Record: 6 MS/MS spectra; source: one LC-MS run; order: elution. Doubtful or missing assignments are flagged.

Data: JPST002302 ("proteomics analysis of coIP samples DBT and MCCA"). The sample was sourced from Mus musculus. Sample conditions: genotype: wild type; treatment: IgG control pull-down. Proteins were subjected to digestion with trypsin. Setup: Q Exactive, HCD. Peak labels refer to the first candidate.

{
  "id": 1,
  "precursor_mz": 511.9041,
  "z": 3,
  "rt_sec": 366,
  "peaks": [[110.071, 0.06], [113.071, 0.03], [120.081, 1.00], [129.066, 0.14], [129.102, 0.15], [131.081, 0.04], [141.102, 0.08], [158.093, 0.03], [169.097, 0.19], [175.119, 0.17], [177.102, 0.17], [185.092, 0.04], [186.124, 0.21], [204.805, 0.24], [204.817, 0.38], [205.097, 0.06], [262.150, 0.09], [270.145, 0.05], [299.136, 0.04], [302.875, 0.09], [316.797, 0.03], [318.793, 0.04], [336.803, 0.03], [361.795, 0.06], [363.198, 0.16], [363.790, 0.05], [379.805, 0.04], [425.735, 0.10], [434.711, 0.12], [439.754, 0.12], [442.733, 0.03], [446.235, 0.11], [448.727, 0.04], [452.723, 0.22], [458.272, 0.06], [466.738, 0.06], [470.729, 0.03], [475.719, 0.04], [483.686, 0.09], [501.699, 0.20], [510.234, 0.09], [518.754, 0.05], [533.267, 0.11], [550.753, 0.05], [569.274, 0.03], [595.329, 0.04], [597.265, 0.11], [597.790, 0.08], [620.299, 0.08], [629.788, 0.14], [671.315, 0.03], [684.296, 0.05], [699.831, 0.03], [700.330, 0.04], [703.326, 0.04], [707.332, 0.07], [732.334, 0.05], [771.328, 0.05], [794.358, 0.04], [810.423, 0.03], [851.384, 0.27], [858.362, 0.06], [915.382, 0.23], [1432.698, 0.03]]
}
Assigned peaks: 175.119 is y1 +R; 262.150 is y2 +S; 363.198 is y3 +T; 510.234 is y4 +M(+15.99); 597.265 is y5 +S; 299.136 is y5++; 684.296 is y6 +S; 771.328 is y7 +S; 858.362 is y8 +S; 915.382 is y9 +G; 550.753 is y10++ +K(+57.02); 629.788 is y12++ +GT; 703.326 is y13++ +F; 129.066 is b2 +AG; 158.093 is y1-NH3; 446.235 is y4-CH4SO; 533.267 is y5-CH4SO; 620.299 is y6-CH4SO; 707.332 is y7-CH4SO; 794.358 is y8-CH4SO; 851.384 is y9-CH4SO; 518.754 is y10-CH4SO++; 597.790 is y12-CH4SO++; 120.081 is Imm-F
Putative peptide: AGFGTK(+57.02)GSSSSM(+15.99)TSR
Assignment confidence: 90%
Bonds covered: 12 of 14
Source protein: Desmin (Des, P31001)
Neutral mass: 1532.690 Da

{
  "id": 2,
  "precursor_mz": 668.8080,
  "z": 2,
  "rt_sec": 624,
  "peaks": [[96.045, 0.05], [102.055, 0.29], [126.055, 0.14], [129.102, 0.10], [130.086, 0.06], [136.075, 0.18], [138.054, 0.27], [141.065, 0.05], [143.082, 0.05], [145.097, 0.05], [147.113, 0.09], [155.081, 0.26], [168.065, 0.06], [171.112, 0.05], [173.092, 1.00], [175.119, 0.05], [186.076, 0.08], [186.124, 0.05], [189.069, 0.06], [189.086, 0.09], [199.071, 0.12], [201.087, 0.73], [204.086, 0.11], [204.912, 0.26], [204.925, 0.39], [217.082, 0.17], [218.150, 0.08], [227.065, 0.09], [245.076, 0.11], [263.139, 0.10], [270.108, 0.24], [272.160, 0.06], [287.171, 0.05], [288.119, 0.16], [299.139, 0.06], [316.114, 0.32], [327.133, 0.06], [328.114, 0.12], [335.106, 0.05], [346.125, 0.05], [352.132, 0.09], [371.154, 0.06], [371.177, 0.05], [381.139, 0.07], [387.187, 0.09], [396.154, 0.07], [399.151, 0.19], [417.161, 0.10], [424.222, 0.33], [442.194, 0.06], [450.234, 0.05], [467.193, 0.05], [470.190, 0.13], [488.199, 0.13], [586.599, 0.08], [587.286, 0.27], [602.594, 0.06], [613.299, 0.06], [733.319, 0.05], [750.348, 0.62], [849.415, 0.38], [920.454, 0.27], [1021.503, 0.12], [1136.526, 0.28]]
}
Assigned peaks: 147.113 is y1 +K; 920.454 is y9; 1021.503 is y10 +T; 1136.526 is y11 +D; 201.087 is b2 +Q(+0.98)A; 316.114 is b3 +D; 417.161 is b4 +T; 129.102 is y1-H2O; 130.086 is y1-NH3; 399.151 is b4-H2O; 102.055 is a1; 173.092 is a2; 288.119 is a3
Putative peptide: Q(+0.98)ADTGTVC(+57.02)ATSPK
Assignment confidence: 45%
Alternative assignments: another sequence or form 55%
Neutral mass: 1335.601 Da

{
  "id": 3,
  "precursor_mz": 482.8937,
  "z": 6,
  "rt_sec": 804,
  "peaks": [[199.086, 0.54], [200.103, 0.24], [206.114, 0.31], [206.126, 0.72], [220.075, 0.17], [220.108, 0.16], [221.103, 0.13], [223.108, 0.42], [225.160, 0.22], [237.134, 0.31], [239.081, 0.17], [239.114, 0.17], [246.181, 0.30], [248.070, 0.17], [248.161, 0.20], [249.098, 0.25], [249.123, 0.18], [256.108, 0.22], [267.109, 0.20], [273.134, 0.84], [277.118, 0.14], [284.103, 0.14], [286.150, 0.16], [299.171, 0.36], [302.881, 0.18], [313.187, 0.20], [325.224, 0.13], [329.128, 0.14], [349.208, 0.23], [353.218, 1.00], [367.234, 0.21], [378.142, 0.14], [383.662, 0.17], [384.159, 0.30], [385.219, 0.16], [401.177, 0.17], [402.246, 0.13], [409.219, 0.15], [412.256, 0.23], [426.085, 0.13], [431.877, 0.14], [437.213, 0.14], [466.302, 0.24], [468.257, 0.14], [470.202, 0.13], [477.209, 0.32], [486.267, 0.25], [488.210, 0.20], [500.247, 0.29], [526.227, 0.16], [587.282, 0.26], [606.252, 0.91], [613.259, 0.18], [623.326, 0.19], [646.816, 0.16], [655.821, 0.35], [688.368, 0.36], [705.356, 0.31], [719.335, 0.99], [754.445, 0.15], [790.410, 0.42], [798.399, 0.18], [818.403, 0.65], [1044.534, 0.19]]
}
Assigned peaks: 248.161 is y2 +TK; 349.208 is y3 +T; 486.267 is y4 +H; 623.326 is y5 +H; 1044.534 is y9; 655.821 is y11++ +HE; 705.356 is y12++ +V; 798.399 is y14++ +SV; 468.257 is y4-H2O; 646.816 is y11-H2O++; 284.103 is b2-NH3; 273.134 is a2; 385.219 is int. VER; 401.177 is int. ERN(+0.98); 437.213 is int. HEGL; 488.210 is int. ERN(+0.98)S; 500.247 is int. VERN(+0.98); 526.227 is int. HNHH
Putative peptide: NWVERN(+0.98)SYSC(+57.02)SVVHEGLHNHHTTK
Assignment confidence: 40%
Alternative assignments: N(+0.98)WVERNSYSC(+57.02)SVVHEGLHNHHTTK 30%; NWVER(+0.98)NSYSC(+57.02)SVVHEGLHNHHTTK 10%; NWVERNSYSC(+57.02)SVVHEGLHNHHTTK as its M+1 isotope 5%; another sequence or form 15%
Neutral mass: 2891.319 Da

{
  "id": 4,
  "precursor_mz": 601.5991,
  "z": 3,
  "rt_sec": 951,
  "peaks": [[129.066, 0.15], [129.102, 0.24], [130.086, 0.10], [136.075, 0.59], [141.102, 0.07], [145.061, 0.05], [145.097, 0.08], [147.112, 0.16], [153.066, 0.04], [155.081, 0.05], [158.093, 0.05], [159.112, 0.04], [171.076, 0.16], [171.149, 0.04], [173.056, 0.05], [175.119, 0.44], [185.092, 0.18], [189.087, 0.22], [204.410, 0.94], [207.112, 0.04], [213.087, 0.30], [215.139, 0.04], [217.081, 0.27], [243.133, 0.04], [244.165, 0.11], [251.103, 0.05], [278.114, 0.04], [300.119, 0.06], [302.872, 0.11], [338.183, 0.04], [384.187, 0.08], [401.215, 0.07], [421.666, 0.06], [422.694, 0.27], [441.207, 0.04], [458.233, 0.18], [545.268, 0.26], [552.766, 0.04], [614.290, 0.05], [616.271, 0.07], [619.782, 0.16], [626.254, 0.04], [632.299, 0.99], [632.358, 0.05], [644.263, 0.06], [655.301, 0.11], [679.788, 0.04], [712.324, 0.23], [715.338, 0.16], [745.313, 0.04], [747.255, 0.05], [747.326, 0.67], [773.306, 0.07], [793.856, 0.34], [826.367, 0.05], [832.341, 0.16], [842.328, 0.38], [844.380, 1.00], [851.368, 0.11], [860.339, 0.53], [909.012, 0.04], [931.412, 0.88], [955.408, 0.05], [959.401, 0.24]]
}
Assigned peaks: no assignments
Putative peptide: not identified
Neutral mass: 1801.775 Da

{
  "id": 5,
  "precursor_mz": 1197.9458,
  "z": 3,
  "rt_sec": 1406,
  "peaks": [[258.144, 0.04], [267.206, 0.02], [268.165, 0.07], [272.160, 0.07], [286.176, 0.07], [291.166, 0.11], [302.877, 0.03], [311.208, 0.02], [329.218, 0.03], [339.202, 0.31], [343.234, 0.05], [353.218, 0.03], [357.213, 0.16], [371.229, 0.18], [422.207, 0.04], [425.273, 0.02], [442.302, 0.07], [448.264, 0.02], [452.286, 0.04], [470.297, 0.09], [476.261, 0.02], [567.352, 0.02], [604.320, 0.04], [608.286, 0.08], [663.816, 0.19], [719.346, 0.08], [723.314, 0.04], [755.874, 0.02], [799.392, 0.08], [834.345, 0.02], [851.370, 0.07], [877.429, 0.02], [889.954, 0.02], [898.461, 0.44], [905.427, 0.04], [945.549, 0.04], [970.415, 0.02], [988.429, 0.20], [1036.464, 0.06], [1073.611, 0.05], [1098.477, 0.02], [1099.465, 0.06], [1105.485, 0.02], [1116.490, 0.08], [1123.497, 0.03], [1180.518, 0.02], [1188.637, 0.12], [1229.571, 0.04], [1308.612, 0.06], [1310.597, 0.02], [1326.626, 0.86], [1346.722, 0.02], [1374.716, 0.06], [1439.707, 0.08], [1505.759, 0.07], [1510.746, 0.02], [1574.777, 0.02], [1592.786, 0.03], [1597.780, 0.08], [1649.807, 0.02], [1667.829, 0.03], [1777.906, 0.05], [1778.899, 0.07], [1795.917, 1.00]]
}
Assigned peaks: no assignments
Putative peptide: no reliable match
Neutral mass: 3590.816 Da

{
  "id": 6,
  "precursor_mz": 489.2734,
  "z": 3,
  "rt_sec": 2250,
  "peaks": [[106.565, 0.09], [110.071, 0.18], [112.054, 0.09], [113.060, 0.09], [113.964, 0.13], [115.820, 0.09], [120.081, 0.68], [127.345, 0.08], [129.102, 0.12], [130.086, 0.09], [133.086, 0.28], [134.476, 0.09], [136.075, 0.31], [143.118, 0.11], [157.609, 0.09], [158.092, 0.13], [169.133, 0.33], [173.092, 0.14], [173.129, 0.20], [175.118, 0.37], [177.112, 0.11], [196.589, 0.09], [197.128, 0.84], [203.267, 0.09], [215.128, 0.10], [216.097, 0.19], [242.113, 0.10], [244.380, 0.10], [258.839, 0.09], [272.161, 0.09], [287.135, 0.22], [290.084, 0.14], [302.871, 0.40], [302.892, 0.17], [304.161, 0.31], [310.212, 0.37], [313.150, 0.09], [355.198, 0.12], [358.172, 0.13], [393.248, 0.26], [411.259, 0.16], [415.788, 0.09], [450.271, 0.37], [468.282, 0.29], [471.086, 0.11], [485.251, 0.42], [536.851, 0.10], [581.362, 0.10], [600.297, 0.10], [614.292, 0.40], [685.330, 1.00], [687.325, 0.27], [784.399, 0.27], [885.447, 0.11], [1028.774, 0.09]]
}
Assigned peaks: 175.118 is y1 +R; 485.251 is y3 +YF; 614.292 is y4 +E; 685.330 is y5 +A; 784.399 is y6 +V; 885.447 is y7 +T; 197.128 is b2 +(+26.02)-VA; 310.212 is b3 +L; 411.259 is b4 +T; 468.282 is b5 +G; 581.362 is b6 +L; 158.092 is y1-NH3; 393.248 is b4-H2O; 450.271 is b5-H2O; 169.133 is a2; 272.161 is int. LTG; 120.081 is Imm-F; 136.075 is Imm-Y
Putative peptide: (+26.02)-VALTGLTVAEYFR
Assignment confidence: 90%
Bonds covered: 10 of 12
Source protein: ATP synthase F(1) complex catalytic subunit beta, mitochondrial (Atp5f1b, P56480)
Neutral mass: 1464.798 Da